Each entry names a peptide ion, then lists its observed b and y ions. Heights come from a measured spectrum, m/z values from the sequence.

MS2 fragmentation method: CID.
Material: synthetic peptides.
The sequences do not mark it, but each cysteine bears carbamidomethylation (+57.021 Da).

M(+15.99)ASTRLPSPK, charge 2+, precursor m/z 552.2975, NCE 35
> 219.080 -- 13 [b2]
> 244.166 -- 46 [y2]
> 306.112 -- 3 [b3]
> 331.198 -- 5 [y3]
> 387.202 -- 1 [b7²⁺]
> 399.745 -- 2 [y7²⁺]
> 407.159 -- 1 [b4]
> 428.250 -- 18 [y4]
> 430.718 -- 6 [b8²⁺]
> 443.261 -- 9 [y8²⁺]
> 479.245 -- 8 [b9²⁺]
> 541.334 -- 10 [y5]
> 563.261 -- 8 [b5]
> 676.345 -- 43 [b6]
> 697.436 -- 7 [y6]
> 773.397 -- 5 [b7]
> 798.483 -- 16 [y7]
> 860.429 -- 100 [b8]
> 885.515 -- 32 [y8]
> 956.552 -- 6 [y9]
> 957.482 -- 6 [b9]

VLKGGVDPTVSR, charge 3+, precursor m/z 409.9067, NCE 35
> 213.160 -- 19 [b2]
> 262.151 -- 9 [y2]
> 280.164 -- 100 [y5²⁺]
> 335.200 -- 62 [b7²⁺]
> 337.677 -- 12 [y6²⁺]
> 361.219 -- 22 [y3]
> 383.727 -- 6 [b8²⁺]
> 398.276 -- 6 [b4]
> 434.250 -- 12 [b9²⁺]
> 444.233 -- 3 [y9²⁺]
> 462.267 -- 12 [y4]
> 508.280 -- 72 [y10²⁺]
> 554.366 -- 16 [b6]
> 559.320 -- 28 [y5]
> 564.822 -- 22 [y11²⁺]
> 669.393 -- 50 [b7]

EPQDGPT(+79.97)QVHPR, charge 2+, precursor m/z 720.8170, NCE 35
> 227.103 -- 2 [b2]
> 272.172 -- 92 [y2]
> 355.161 -- 4 [b3]
> 409.231 -- 60 [y3]
> 470.188 -- 17 [b4]
> 486.227 -- 100 [y8²⁺]
> 508.299 -- 20 [y4]
> 527.210 -- 4 [b5]
> 543.740 -- 9 [y9²⁺]
> 585.235 -- 2 [b10²⁺]
> 607.769 -- 31 [y10²⁺]
> 624.262 -- 12 [b6]
> 636.358 -- 37 [y5]
> 656.296 -- 37 [y11²⁺]
> 805.276 -- 4 [b7]
> 817.372 -- 10 [y6]
> 914.424 -- 5 [y7]
> 933.335 -- 3 [b8]
> 971.446 -- 100 [y8]
> 1032.403 -- 7 [b9]
> 1086.473 -- 9 [y9]
> 1169.462 -- 17 [b10]
> 1266.515 -- 3 [b11]

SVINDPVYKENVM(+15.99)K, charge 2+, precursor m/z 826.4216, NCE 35
> 294.148 -- 6 [y2]
> 507.260 -- 10 [y4]
> 529.262 -- 23 [b5]
> 562.294 -- 32 [y9²⁺]
> 619.808 -- 6 [y10²⁺]
> 636.302 -- 13 [y5]
> 676.829 -- 16 [y11²⁺]
> 725.383 -- 6 [b7]
> 733.371 -- 48 [y12²⁺]
> 764.397 -- 16 [y6]
> 782.906 -- 3 [y13²⁺]
> 888.446 -- 10 [b8]
> 927.460 -- 19 [y7]
> 1026.529 -- 3 [y8]
> 1123.582 -- 100 [y9]
> 1145.584 -- 13 [b10]
> 1238.609 -- 13 [y10]
> 1259.627 -- 6 [b11]
> 1352.651 -- 13 [y11]
> 1358.695 -- 16 [b12]
> 1505.730 -- 3 [b13]

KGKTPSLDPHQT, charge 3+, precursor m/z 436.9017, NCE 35
> 248.124 -- 4 [y2]
> 356.721 -- 2 [b7²⁺]
> 385.183 -- 3 [y3]
> 414.235 -- 100 [b8²⁺]
> 462.761 -- 2 [b9²⁺]
> 482.236 -- 56 [y4]
> 531.291 -- 15 [b10²⁺]
> 590.801 -- 9 [y11²⁺]
> 595.320 -- 4 [b11²⁺]
> 597.263 -- 2 [y5]

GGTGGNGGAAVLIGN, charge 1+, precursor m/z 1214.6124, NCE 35
> 586.356 -- 4 [y6]
> 629.264 -- 7 [b9]
> 700.301 -- 4 [b10]
> 714.414 -- 4 [y8]
> 771.436 -- 13 [y9]
> 799.369 -- 22 [b11]
> 912.453 -- 37 [b12]
> 942.500 -- 4 [y11]
> 999.522 -- 7 [y12]
> 1025.537 -- 100 [b13]
> 1082.559 -- 57 [b14]
> 1100.569 -- 9 [y13]
> 1157.591 -- 2 [y14]

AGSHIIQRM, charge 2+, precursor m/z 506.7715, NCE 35
> 290.166 -- 3 [b6²⁺]
> 306.159 -- 11 [y2]
> 353.157 -- 19 [b4]
> 354.195 -- 4 [b7²⁺]
> 399.226 -- 61 [y6²⁺]
> 432.246 -- 51 [b8²⁺]
> 434.218 -- 44 [y3]
> 442.742 -- 35 [y7²⁺]
> 466.241 -- 38 [b5]
> 471.253 -- 19 [y8²⁺]
> 547.302 -- 100 [y4]
> 579.325 -- 15 [b6]
> 660.386 -- 57 [y5]
> 707.383 -- 7 [b7]
> 797.445 -- 5 [y6]
> 863.485 -- 1 [b8]
> 884.477 -- 2 [y7]

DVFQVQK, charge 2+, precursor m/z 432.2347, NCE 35
> 147.113 -- 6 [y1]
> 215.103 -- 39 [b2]
> 275.171 -- 4 [y2]
> 325.187 -- 12 [y5²⁺]
> 362.171 -- 4 [b3]
> 374.240 -- 6 [y3]
> 490.230 -- 3 [b4]
> 502.298 -- 10 [y4]
> 589.298 -- 7 [b5]
> 649.367 -- 100 [y5]
> 717.357 -- 11 [b6]

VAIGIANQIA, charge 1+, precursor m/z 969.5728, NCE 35
> 454.302 -- 2 [b5]
> 516.278 -- 2 [y5]
> 525.340 -- 3 [b6]
> 639.382 -- 6 [b7]
> 686.383 -- 9 [y7]
> 767.441 -- 33 [b8]
> 799.467 -- 16 [y8]
> 870.504 -- 5 [y9]
> 880.525 -- 100 [b9]

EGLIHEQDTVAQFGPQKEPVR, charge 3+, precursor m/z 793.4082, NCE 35
> 300.155 -- 4 [b3]
> 371.240 -- 16 [y3]
> 413.239 -- 1 [b4]
> 427.248 -- 7 [y7²⁺]
> 455.759 -- 10 [y8²⁺]
> 500.283 -- 8 [y4]
> 512.241 -- 3 [b9²⁺]
> 529.293 -- 13 [y9²⁺]
> 550.298 -- 6 [b5]
> 561.775 -- 1 [b10²⁺]
> 593.322 -- 3 [y10²⁺]
> 628.378 -- 13 [y5]
> 661.323 -- 10 [b12²⁺]
> 678.375 -- 5 [y12²⁺]
> 679.341 -- 6 [b6]
> 728.899 -- 39 [y13²⁺]
> 734.857 -- 2 [b13²⁺]
> 756.436 -- 3 [y6]
> 763.368 -- 1 [b14²⁺]
> 786.412 -- 6 [y14²⁺]
> 807.400 -- 2 [b7]
> 850.442 -- 31 [y15²⁺]
> 853.489 -- 17 [y7]
> 910.510 -- 27 [y8]
> 914.963 -- 73 [y16²⁺]
> 922.427 -- 7 [b8]
> 939.971 -- 2 [b17²⁺]
> 983.492 -- 100 [y17²⁺]
> 1004.492 -- 8 [b18²⁺]
> 1023.474 -- 2 [b9]
> 1040.035 -- 11 [y18²⁺]
> 1057.579 -- 17 [y9]
> 1102.553 -- 5 [b20²⁺]
> 1122.543 -- 3 [b10]
> 1185.637 -- 4 [y10]
> 1193.580 -- 5 [b11]
> 1256.675 -- 5 [y11]
> 1321.638 -- 2 [b12]
> 1468.707 -- 2 [b13]
> 1525.728 -- 1 [b14]

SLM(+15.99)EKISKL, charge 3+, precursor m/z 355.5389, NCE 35
> 174.118 -- 2 [y3²⁺]
> 201.123 -- 8 [b2]
> 230.660 -- 2 [y4²⁺]
> 294.708 -- 2 [y5²⁺]
> 303.152 -- 1 [b5²⁺]
> 347.229 -- 7 [y3]
> 432.747 -- 100 [y7²⁺]
> 460.313 -- 3 [y4]
> 467.257 -- 3 [b8²⁺]
> 477.201 -- 5 [b4]
> 489.289 -- 13 [y8²⁺]

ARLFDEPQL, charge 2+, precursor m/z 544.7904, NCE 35
> 228.146 -- 5 [b2]
> 244.653 -- 3 [b4²⁺]
> 260.160 -- 8 [y2]
> 341.230 -- 4 [b3]
> 357.213 -- 49 [y3]
> 366.687 -- 7 [b6²⁺]
> 415.214 -- 24 [b7²⁺]
> 479.243 -- 81 [b8²⁺]
> 486.256 -- 12 [y4]
> 488.298 -- 100 [b4]
> 509.272 -- 13 [y8²⁺]
> 601.283 -- 5 [y5]
> 603.325 -- 20 [b5]
> 732.367 -- 80 [b6]
> 748.351 -- 1 [y6]
> 829.420 -- 7 [b7]
> 861.435 -- 8 [y7]
> 957.479 -- 15 [b8]

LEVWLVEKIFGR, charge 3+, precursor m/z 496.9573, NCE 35
> 243.134 -- 15 [b2]
> 342.202 -- 2 [b3]
> 379.209 -- 4 [y3]
> 424.753 -- 1 [y7²⁺]
> 481.295 -- 3 [y8²⁺]
> 492.293 -- 1 [y4]
> 574.335 -- 12 [y9²⁺]
> 623.869 -- 100 [y10²⁺]
> 688.390 -- 14 [y11²⁺]

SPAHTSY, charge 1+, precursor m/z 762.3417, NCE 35
> 370.161 -- 2 [y3]
> 393.188 -- 53 [b4]
> 494.236 -- 87 [b5]
> 507.220 -- 100 [y4]
> 578.257 -- 33 [y5]
> 581.268 -- 70 [b6]
> 675.310 -- 10 [y6]